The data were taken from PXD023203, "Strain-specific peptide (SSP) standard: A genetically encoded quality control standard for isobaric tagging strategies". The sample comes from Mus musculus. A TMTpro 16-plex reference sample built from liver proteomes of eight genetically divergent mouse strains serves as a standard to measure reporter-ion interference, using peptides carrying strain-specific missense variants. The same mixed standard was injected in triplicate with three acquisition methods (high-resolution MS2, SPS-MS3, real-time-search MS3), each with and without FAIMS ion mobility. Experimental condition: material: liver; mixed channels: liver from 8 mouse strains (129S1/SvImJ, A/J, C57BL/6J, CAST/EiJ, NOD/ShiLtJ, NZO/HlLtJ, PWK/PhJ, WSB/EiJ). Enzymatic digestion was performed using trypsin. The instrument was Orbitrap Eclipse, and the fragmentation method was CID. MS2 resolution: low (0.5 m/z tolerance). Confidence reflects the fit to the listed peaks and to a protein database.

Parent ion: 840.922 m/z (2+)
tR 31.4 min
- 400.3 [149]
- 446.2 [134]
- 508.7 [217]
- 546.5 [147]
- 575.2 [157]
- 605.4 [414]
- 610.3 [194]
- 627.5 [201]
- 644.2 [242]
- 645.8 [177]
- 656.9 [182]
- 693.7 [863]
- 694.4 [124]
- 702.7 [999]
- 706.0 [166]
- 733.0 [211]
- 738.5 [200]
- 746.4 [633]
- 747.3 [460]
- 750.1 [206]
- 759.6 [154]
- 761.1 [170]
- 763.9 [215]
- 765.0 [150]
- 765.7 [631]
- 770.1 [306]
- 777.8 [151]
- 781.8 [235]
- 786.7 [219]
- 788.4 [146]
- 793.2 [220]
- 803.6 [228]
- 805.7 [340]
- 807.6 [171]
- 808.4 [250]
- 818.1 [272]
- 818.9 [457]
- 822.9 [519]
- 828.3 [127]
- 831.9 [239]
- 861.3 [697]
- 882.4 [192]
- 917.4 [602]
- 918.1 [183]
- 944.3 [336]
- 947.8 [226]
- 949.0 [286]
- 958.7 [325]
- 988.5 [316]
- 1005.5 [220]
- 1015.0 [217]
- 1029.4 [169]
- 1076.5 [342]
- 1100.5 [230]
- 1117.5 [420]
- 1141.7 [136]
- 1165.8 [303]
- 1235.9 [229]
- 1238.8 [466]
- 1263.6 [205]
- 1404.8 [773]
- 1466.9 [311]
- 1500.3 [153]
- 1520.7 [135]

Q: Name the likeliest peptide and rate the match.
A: [+304.2071]-AQTAAVAAEDTASGN
Conf.: 0.99
Close rivals: n/a

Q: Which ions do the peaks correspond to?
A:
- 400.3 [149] none
- 446.2 [134] none
- 508.7 [217] none
- 546.5 [147] none
- 575.2 [157] none
- 605.4 [414] b3
- 610.3 [194] none
- 627.5 [201] none
- 644.2 [242] none
- 645.8 [177] none
- 656.9 [182] none
- 693.7 [863] none
- 694.4 [124] none
- 702.7 [999] none
- 706.0 [166] none
- 733.0 [211] none
- 738.5 [200] none
- 746.4 [633] none
- 747.3 [460] none
- 750.1 [206] none
- 759.6 [154] none
- 761.1 [170] none
- 763.9 [215] none
- 765.0 [150] none
- 765.7 [631] none
- 770.1 [306] none
- 777.8 [151] none
- 781.8 [235] none
- 786.7 [219] none
- 788.4 [146] none
- 793.2 [220] none
- 803.6 [228] none
- 805.7 [340] none
- 807.6 [171] none
- 808.4 [250] none
- 818.1 [272] none
- 818.9 [457] none
- 822.9 [519] none
- 828.3 [127] b6-H2O
- 831.9 [239] precursor-H2O++
- 861.3 [697] none
- 882.4 [192] none
- 917.4 [602] b7 or y10-NH3
- 918.1 [183] none
- 944.3 [336] none
- 947.8 [226] none
- 949.0 [286] none
- 958.7 [325] none
- 988.5 [316] b8
- 1005.5 [220] y11
- 1015.0 [217] none
- 1029.4 [169] none
- 1076.5 [342] y12
- 1100.5 [230] b9-NH3
- 1117.5 [420] b9
- 1141.7 [136] none
- 1165.8 [303] none
- 1235.9 [229] none
- 1238.8 [466] none
- 1263.6 [205] none
- 1404.8 [773] b12
- 1466.9 [311] none
- 1500.3 [153] none
- 1520.7 [135] none

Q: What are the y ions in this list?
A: y11 and y12.